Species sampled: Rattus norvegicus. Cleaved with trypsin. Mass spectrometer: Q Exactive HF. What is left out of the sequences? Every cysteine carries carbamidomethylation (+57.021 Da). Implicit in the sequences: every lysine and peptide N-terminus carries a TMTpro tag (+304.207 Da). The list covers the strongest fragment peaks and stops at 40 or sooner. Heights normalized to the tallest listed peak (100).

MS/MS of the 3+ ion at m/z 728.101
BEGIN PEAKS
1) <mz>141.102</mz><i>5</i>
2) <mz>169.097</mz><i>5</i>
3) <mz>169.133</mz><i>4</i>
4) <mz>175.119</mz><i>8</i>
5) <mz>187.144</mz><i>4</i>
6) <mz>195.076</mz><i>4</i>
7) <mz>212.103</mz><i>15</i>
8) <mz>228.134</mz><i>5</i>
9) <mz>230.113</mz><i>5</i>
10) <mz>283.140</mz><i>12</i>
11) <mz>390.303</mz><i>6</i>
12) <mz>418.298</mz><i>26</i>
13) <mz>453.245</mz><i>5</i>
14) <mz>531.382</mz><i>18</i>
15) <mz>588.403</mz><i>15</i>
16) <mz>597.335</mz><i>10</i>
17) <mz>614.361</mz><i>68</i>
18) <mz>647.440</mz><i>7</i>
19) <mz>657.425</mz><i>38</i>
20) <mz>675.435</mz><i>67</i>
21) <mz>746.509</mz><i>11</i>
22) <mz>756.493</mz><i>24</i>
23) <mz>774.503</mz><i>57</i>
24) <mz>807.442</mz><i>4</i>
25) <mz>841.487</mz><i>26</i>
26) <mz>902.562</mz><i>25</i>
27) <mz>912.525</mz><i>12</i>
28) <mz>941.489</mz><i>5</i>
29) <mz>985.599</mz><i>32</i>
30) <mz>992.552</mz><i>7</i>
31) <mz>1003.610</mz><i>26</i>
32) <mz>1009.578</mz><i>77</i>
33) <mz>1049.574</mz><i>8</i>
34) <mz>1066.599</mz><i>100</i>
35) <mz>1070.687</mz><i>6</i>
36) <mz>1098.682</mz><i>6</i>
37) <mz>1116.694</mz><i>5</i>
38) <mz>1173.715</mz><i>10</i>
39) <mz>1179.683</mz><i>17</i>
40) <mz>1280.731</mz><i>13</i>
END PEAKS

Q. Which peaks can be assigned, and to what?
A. y10 = 1066.60, y9 = 1009.58, y5 = 614.36, b4 = 675.44, b5 = 774.50, b4-H2O = 657.43, b7-H2O = 985.60, b7 = 1003.61, b1 = 418.30, y7 = 841.49, b6 = 902.56, b5-H2O = 756.49, b2 = 531.38, y11 = 1179.68, internal-QT-H2O = 212.10, b3 = 588.40, y12 = 1280.73, internal-PAN = 283.14, y8 = 912.53, a5 = 746.51, b9 = 1173.72, y5-NH3 = 597.34, y10-NH3 = 1049.57, y1 = 175.12, a4 = 647.44, y9-NH3 = 992.55, b8-H2O = 1098.68, a1 = 390.30, internal-PA = 169.10, internal-QT = 230.11, internal-PA-CO = 141.10, internal-VQ = 228.13, b8 = 1116.69

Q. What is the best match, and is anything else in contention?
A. IIGSVQTLGPANLPLTQR (secure, 99%)

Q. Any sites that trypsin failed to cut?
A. No, none.

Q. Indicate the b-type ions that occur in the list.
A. b1, b2, b3, b4, b5, b6, b7, b8 and b9.

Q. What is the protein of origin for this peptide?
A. Angiotensin-converting enzyme (Ace, P47820), residues 126 to 143.